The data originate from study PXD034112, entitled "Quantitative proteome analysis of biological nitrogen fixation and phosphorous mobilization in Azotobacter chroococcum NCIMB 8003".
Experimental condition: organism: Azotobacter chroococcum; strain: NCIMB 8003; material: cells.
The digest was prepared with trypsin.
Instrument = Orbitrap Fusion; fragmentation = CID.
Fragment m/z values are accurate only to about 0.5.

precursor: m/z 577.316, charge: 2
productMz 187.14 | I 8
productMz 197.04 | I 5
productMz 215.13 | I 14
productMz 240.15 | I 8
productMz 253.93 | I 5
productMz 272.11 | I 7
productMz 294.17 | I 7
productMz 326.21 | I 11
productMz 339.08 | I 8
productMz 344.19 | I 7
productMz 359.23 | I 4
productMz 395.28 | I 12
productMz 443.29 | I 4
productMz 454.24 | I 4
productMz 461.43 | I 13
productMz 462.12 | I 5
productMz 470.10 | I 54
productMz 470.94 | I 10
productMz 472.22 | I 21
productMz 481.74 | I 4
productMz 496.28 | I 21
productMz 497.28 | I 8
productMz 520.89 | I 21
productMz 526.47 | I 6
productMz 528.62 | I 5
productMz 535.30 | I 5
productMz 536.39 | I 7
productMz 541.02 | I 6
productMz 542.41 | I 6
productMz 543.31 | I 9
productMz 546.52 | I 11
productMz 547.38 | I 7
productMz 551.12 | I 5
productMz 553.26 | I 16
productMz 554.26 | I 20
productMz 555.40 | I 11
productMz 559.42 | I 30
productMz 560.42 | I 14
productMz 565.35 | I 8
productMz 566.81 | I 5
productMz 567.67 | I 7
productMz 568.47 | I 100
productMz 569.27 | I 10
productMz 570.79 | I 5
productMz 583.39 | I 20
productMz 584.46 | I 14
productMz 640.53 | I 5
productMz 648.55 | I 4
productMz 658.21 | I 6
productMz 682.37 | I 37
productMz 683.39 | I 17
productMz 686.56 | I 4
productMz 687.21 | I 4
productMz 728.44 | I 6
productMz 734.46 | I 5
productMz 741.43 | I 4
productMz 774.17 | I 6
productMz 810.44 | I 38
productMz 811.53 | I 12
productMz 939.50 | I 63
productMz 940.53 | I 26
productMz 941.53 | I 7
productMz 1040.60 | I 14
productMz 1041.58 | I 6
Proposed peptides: {"LTEQVSTTFK": "very high, 99%"}
Molecular formula: C51H84N12O18
Share of listed intensity explained: 71%
Marked peaks: 187.14 (a2), 197.04 (b2-H2O), 215.13 (b2), 294.17 (y2), 326.21 (b3-H2O), 344.19 (b3), 395.28 (y3), 454.24 (b4-H2O), 461.43 (y8-H2O 2+), 470.10 (y8 2+), 472.22 (b4), 496.28 (y4), 497.28 (y4 13C), 520.89 (y9 2+), 543.31 (a5), 553.26 (b5-H2O), 554.26 (b5-NH3), 565.35 (y5-H2O), 568.47 (p-H2O 2+), 583.39 (y5), 658.21 (b6), 682.37 (y6), 683.39 (y6 13C), 741.43 (b7-H2O), 810.44 (y7), 811.53 (y7 13C), 939.50 (y8), 940.53 (y8 13C), 1040.60 (y9), 1041.58 (y9 13C)